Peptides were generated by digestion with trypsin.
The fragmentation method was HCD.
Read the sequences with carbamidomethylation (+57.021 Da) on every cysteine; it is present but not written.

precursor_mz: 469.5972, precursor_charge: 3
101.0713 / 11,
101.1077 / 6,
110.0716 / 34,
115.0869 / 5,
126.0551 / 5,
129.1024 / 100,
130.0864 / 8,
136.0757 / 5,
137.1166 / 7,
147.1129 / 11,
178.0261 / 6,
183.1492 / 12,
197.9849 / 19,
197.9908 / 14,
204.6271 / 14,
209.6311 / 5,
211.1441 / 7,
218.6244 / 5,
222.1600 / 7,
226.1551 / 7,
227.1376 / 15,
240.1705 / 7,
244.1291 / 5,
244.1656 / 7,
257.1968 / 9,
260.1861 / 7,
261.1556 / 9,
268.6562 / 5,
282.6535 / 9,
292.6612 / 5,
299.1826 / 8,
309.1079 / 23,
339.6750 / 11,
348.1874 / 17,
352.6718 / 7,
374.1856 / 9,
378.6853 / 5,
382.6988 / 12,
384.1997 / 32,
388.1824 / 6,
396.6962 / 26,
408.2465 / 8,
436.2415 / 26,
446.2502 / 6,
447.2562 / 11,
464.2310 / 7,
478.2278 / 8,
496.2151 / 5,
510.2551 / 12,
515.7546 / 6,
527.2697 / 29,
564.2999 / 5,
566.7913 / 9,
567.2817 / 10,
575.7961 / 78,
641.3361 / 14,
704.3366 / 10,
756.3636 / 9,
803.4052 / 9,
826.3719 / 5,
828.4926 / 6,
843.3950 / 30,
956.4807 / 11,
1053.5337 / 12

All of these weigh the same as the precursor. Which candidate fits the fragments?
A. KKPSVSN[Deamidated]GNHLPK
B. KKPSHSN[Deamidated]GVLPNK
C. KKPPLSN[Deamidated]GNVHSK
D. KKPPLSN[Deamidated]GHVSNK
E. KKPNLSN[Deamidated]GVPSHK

It's D: KKPPLSN[Deamidated]GHVSNK.

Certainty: 99%
Fragment ions:
- a(1), 101.11
- Imm-H, 110.07
- b(2)++, 129.10
- y(1)-NH3, 130.09
- y(1), 147.11
- internal-PL-CO, 183.15
- internal-PL, 211.14
- b(4)++, 226.16
- b(2)-NH3, 240.17
- y(2)-NH3, 244.13
- b(2), 257.20
- y(2), 261.16
- y(5)++, 292.66
- y(3), 348.19
- y(7)++, 378.69
- y(11)+++, 384.20
- y(4), 447.26
- internal-PPLSN[Deamidated], 510.26
- y(10)++, 527.27
- y(11)-H2O++, 566.79
- y(11)++, 575.80
- y(6), 641.34
- y(7), 756.36
- y(8)-NH3, 826.37
- y(8), 843.40
- y(9), 956.48
- y(10), 1053.53